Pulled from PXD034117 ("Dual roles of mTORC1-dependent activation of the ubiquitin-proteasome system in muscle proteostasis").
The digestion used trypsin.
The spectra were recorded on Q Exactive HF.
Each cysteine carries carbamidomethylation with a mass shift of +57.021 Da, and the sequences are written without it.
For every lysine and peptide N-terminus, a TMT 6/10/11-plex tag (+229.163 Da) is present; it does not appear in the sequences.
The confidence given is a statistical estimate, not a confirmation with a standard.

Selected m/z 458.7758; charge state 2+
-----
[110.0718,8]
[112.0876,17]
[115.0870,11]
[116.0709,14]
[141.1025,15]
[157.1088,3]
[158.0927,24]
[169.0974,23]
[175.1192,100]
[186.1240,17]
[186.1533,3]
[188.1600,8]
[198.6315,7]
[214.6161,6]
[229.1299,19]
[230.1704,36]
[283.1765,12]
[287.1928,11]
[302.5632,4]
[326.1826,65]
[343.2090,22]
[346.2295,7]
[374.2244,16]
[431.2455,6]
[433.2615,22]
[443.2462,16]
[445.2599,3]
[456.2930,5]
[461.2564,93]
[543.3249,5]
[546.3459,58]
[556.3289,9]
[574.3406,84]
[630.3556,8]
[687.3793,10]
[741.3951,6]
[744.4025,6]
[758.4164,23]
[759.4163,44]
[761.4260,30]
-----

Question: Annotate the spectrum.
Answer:
mz,ion
175.1192,y1
343.2090,y3
456.2930,y4
543.3249,y5
630.3556,y6
287.1928,b1
374.2244,b2
461.2564,b3
574.3406,b4
157.1088,y1-H2O
158.0927,y1-NH3
229.1299,y2-NH3
326.1826,y3-NH3
443.2462,b3-H2O
556.3289,b4-H2O
346.2295,a2
433.2615,a3
546.3459,a4
141.1025,internal PA-CO
169.0974,internal PA
112.0876,immonium R-NH3
230.1704,tag ion

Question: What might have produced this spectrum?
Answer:
1) GSSLPAR, probability 99%

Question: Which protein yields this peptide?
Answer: Basement membrane-specific heparan sulfate proteoglycan core protein (Hspg2, Q05793), residues 2284 to 2290; number of other genes with the same peptide: 2.